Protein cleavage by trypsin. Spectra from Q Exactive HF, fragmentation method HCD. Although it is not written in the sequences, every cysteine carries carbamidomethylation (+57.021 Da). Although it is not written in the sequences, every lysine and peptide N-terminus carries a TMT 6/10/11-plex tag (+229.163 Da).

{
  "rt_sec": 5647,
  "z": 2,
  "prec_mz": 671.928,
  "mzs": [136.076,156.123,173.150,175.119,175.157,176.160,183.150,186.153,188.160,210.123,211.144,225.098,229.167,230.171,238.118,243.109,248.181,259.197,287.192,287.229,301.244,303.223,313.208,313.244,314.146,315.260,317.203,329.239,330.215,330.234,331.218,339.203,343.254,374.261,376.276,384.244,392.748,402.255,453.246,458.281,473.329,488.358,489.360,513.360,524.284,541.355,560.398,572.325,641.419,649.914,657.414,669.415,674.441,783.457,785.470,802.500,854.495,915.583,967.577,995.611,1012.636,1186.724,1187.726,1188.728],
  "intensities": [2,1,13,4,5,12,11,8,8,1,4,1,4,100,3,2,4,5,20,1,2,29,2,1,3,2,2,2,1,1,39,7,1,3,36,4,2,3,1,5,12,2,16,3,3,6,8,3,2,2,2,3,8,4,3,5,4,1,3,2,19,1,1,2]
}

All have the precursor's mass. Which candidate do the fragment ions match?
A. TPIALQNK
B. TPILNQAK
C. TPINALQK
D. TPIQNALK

Final answer: D, TPIQNALK.

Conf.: confident
Peak labels: 183.150 int. PI-28, 211.144 int. PI, 230.171 tag ion, 243.109 int. QN, 303.223 a1, 314.146 int. QNA, 331.218 b1, 339.203 int. PIQ, 376.276 y1, 453.246 int. PIQN, 489.360 y2, 513.360 a3, 524.284 int. PIQNA, 541.355 b3, 560.398 y3, 641.419 a4, 657.414 y4-17, 669.415 b4, 674.441 y4, 783.457 b5, 785.470 y5-17, 802.500 y5, 854.495 b6, 915.583 y6, 967.577 b7, 995.611 y7-17, 1012.636 y7